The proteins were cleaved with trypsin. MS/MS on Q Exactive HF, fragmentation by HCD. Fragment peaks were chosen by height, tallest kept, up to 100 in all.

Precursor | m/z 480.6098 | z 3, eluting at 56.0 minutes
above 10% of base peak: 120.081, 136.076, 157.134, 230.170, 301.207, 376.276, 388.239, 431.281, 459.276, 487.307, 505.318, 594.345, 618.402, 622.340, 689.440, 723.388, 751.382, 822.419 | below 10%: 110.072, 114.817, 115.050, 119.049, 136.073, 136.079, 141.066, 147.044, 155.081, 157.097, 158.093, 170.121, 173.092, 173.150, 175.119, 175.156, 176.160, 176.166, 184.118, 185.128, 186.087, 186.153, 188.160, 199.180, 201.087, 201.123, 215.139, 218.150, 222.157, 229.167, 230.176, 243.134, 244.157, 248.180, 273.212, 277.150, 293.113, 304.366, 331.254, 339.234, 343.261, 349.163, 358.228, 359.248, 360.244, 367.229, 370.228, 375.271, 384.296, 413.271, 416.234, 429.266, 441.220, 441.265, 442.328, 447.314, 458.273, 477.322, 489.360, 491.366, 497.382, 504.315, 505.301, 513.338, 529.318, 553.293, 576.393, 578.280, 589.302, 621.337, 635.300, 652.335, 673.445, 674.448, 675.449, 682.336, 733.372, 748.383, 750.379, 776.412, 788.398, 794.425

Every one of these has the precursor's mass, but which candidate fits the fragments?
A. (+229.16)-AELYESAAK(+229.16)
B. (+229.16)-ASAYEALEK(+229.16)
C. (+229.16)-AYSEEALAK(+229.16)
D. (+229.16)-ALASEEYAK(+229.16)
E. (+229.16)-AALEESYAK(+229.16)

B

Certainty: confident
Fragment annotation: 376.276 [y1]; 505.318 [y2]; 618.402 [y3]; 689.440 [y4]; 301.207 [b1]; 388.239 [b2]; 459.276 [b3]; 622.340 [b4]; 751.382 [b5]; 822.419 [b6]; 359.248 [y1-NH3]; 487.307 [y2-H2O]; 244.157 [y2-H2O 2+]; 370.228 [b2-H2O]; 441.265 [b3-H2O]; 733.372 [b5-H2O]; 273.212 [a1]; 360.244 [a2]; 431.281 [a3]; 594.345 [a4]; 723.388 [a5]; 794.425 [a6]; 157.134 [AL-CO internal]; 173.092 [EA-CO internal]; 185.128 [AL internal]; 201.087 [EA internal]; 215.139 [LE-CO internal]; 243.134 [LE internal]; 293.113 [YE internal]; 136.076 [imm Y]; 230.170 [intact tag]